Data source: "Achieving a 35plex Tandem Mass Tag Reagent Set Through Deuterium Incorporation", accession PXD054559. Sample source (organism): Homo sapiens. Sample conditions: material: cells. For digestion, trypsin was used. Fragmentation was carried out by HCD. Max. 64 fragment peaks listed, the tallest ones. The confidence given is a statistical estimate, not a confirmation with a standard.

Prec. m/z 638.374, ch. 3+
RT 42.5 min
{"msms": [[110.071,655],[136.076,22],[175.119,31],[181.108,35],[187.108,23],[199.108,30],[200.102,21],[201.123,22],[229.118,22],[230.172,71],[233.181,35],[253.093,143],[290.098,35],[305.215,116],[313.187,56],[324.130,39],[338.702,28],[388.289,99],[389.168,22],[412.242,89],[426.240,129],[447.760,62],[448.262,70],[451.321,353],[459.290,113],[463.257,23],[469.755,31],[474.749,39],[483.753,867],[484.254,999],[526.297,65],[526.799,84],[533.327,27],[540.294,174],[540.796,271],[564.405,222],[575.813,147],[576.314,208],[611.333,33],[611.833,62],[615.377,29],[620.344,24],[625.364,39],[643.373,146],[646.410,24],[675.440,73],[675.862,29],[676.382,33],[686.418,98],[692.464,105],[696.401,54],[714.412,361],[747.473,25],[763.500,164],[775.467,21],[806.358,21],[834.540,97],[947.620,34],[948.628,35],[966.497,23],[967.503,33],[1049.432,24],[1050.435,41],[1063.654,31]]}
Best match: [TMTpro]-PGPSAHDLAAQLK[TMTpro] (0.99)
Theoretical neutral mass: 1912.1027 Da
Share of listed intensity explained: 79%
Bonds covered: 10 of 12
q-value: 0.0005
Source protein: E3 ubiquitin-protein ligase UBR5 (UBR5, O95071)
Protein's organism: Homo sapiens
Order not shown by the fragments: P1-G2, P3-S4
Marked peaks: 484.254 b7++ M+1, 483.753 b7++, 110.071 immonium H, 714.412 b5, 451.321 y1, 564.405 y2, 576.314 b9++ M+1, 540.294 b8++, 763.500 y4, 575.813 b9++, 643.373 b4, 253.093 int(HD), 426.240 b6++, 305.215 cleaved tag, 459.290 b2, 692.464 y3, 686.418 a5, 834.540 y5, 675.440 y3-NH3, 313.187 int(AQL), 696.401 b5-H2O, 474.749 b7-H2O++, 625.364 b4-H2O, 324.130 int(AHD), 948.628 y6 M+1, 947.620 y6, 611.333 b10++, 615.377 a4, 966.497 b7, 201.123 int(DL-CO), 229.118 int(DL), 200.102 int(AQ)